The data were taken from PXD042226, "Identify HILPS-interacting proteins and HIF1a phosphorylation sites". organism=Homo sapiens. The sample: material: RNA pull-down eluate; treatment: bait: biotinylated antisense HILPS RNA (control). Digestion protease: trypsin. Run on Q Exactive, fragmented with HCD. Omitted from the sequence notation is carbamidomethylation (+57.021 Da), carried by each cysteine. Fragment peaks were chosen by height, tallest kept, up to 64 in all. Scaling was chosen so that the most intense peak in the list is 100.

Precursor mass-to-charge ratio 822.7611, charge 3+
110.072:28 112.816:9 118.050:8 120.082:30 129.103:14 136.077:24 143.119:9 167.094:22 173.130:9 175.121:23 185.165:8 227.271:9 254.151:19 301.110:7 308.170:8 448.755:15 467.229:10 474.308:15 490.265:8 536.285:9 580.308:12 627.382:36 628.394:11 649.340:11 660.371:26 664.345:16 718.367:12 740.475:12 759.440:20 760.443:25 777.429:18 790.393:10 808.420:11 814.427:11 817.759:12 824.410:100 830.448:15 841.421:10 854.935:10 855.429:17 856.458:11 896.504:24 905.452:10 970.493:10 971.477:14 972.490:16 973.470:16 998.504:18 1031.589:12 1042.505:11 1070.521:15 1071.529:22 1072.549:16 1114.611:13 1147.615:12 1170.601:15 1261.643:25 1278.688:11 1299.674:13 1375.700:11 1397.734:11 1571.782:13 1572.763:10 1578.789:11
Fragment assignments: imm(H) at 110.07, y6 at 660.37, y8 at 896.50, y1 at 175.12, y7 at 759.44, y19-NH3++ at 998.50, y8++ at 448.76, y4 at 474.31, b9 at 971.48, y12++ at 649.34
Top hit: AERPDTMLGVVCGALHVADVSLR
Estimated confidence: fairly confident
Runners-up: none close
Elemental formula: C104H176N32O33S2
Precursor neutral mass: 2465.261 Da
Termini: one end was not made by the enzyme